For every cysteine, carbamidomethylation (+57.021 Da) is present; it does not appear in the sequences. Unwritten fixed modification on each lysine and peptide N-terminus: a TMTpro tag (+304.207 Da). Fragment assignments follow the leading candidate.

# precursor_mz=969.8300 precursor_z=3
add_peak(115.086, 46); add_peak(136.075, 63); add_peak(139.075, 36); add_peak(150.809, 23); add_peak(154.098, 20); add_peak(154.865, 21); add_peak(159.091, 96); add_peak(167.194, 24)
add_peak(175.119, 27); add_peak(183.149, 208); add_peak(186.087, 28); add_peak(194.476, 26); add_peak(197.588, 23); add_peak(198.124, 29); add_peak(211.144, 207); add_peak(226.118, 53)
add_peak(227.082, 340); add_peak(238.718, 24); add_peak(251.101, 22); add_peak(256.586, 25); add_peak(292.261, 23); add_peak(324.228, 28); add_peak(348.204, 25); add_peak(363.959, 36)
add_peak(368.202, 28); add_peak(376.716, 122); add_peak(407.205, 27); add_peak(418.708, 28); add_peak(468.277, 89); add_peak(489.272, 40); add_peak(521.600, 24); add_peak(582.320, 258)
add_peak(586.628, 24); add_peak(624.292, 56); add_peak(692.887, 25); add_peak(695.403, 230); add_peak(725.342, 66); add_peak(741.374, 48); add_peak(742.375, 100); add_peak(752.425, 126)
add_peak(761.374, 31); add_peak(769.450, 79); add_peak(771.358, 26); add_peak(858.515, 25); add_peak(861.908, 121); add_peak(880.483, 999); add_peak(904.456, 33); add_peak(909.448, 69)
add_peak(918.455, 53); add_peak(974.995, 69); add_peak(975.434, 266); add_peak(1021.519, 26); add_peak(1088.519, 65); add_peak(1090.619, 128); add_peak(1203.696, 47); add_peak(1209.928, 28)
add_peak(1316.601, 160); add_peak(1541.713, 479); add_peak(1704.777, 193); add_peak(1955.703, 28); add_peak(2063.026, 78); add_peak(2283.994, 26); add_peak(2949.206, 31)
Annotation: 880.483 [b5], 1541.713 [y13], 975.434 [y8], 582.320 [b2], 695.403 [b3], 183.149 [internal PL-CO], 211.144 [internal PL], 1704.777 [y14], 1316.601 [y11], 1090.619 [b7], 752.425 [b4], 468.277 [b1], 725.342 [y6], 1088.519 [y9], 136.075 [imm. Y], 624.292 [y5], 226.118 [internal QP], 1203.696 [b8], 198.124 [internal QP-CO], 186.087 [internal GQ], 324.228 [internal PLI], 175.119 [y1], 771.358 [y13(2+)], 251.101 [internal SY]
ID: YNIGQPLIYPQNNLSYTGNFMR [very strong, 99%]
Chemical formula: C126[13C]7H200N32[15N]2O37S
Matched intensity: 66%
Cleavages seen: 14 of 21
Precursor neutral mass: 2906.468 Da
Stretches of unproven order: P6-L7, P10-Q11, S15-Y16, G18-M21

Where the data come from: Enzyme used for proteolysis: trypsin. Acquisition instrument: Orbitrap Exploris 480. Fragment m/z values are singly charged equivalents where a charge could be assigned, and as recorded otherwise.